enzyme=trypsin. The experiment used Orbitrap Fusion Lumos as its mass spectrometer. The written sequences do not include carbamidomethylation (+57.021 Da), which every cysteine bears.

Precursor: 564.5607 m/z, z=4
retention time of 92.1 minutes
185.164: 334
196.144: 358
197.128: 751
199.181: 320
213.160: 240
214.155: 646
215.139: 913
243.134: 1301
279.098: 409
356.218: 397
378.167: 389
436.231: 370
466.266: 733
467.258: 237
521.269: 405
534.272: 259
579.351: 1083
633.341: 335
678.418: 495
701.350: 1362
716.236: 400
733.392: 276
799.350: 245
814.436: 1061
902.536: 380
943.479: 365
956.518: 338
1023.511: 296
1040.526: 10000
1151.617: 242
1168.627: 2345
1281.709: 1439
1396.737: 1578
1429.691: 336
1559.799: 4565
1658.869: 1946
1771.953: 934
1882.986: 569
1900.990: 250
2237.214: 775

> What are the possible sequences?
  QILELVYDIKPELHQNFR - 0.99

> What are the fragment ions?
185.164 [internal LV-CO], 213.160 [internal LV], 214.155 [a2], 215.139 [internal LE-CO], 243.134 [internal LE], 279.098 [internal YD], 356.218 [internal ILE], 378.167 [internal VYD], 436.231 [y3], 466.266 [b4-H2O], 579.351 [b5-H2O], 678.418 [b6-H2O], 701.350 [y5], 814.436 [y6], 943.479 [y7], 956.518 [b8-H2O], 1023.511 [y8-NH3], 1040.526 [y8], 1168.627 [y9], 1281.709 [y10], 1396.737 [y11], 1559.799 [y12], 1658.869 [y13], 1771.953 [y14], 1882.986 [y15-H2O], 1900.990 [y15]

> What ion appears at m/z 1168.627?
m/z 1168.627, ion y9, the last 9 residues (KPELHQNFR), charge 1+.

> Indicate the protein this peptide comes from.
V-type proton ATPase subunit G (g.14382, A0A1B6G5S6, Cuerna arida), residues 119 to 136.